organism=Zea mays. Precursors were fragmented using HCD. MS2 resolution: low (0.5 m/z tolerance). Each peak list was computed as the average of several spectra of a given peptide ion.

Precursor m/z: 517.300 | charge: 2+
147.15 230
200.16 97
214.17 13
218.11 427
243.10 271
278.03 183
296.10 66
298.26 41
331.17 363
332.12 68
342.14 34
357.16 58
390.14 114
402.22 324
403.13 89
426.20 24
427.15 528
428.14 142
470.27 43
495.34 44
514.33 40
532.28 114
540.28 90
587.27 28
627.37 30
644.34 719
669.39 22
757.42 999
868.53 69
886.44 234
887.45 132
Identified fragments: 147.15 (y1 +K); 218.11 (y2 +A); 331.17 (y3 +I); 402.22 (y4 +A); 644.34 (y6 +LE); 757.42 (y7 +I); 886.44 (y8 +E); 390.14 (b3 +FEI); 887.45 (b8); 200.16 (y2-H2O); 514.33 (y5-NH3); 627.37 (y6-NH3); 868.53 (y8-H2O); 403.13 (y4 iso1)
Peptide: FEILEAIAK, probability 99%
Modified residues: none
Chemical formula: C49H80N10O14
Calculated monoisotopic mass: 1032.5855 Da